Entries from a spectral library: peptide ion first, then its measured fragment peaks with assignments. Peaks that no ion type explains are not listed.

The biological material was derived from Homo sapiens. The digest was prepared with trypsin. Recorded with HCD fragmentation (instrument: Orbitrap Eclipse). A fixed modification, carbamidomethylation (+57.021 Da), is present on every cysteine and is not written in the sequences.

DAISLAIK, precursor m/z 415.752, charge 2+
84.080 / 12 [imm K-17]
86.096 / 100 [imm L/I]
129.101 / 15 [y1-18]
130.085 / 7 [y1-17]
147.112 / 13 [y1]
159.075 / 44 [a2]
187.070 / 20 [b2]
300.154 / 9 [b3]
314.206 / 5 [y3-17]
331.232 / 6 [y3]
385.242 / 5 [AISL internal]
531.347 / 37 [y5]
644.430 / 33 [y6]
Confidence: probable, 90%

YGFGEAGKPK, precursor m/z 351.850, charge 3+
84.044 / 26 [imm E-18]
84.081 / 40 [imm K-17]
102.055 / 11 [imm E]
120.080 / 76 [imm F]
129.102 / 65 [y1-18]
130.086 / 11 [y1-17]
136.075 / 100 [imm Y]
147.112 / 21 [y1]
221.091 / 8 [b2]
226.155 / 8 [y2-18]
244.165 / 37 [y2]
257.160 / 5 [AGK internal]
343.698 / 11 [y7(2+)]
417.230 / 20 [y8(2+)]
445.740 / 30 [y9(2+)]
454.215 / 5 [b9(2+)]
500.321 / 10 [y5]
686.379 / 9 [y7]
Confidence: confident, 99%

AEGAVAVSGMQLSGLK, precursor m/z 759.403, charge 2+
101.071 / 12 [imm Q]
129.102 / 13 [y1-18]
130.087 / 11 [y1-17]
143.118 / 22 [AV-28 internal]
147.112 / 12 [y1]
171.114 / 11 [AV internal]
173.092 / 15 [a2]
201.087 / 28 [b2]
228.135 / 12 [GAV internal]
242.152 / 14 [QL internal]
258.109 / 63 [b3]
299.174 / 13 [GAVA internal]
301.150 / 16 [a4]
317.218 / 13 [y3]
329.147 / 38 [b4]
341.221 / 13 [AVAV internal]
404.254 / 26 [y4]
428.215 / 19 [b5]
499.252 / 29 [b6]
517.336 / 18 [y5]
598.324 / 18 [b7]
685.354 / 16 [b8]
724.356 / 78 [b9-18]
833.462 / 38 [y8]
920.492 / 100 [y9]
1019.560 / 48 [y10]
1090.599 / 86 [y11]
1189.681 / 33 [y12]
Confidence: confident, 99%

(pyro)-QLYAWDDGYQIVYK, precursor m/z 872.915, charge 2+
129.102 / 15 [y1-18]
130.086 / 13 [y1-17]
136.075 / 100 [imm Y]
147.112 / 30 [y1]
159.091 / 28 [imm W]
310.176 / 38 [y2]
341.220 / 56 [QIV internal]
388.186 / 45 [b3]
409.246 / 25 [y3]
459.225 / 35 [b4]
645.305 / 36 [b5]
650.394 / 18 [y5]
679.325 / 17 [y11(2+)]
985.504 / 18 [y8]
1100.527 / 87 [y9]
1286.581 / 21 [y10]
1435.646 / 15 [b12]
Confidence: confident, 99%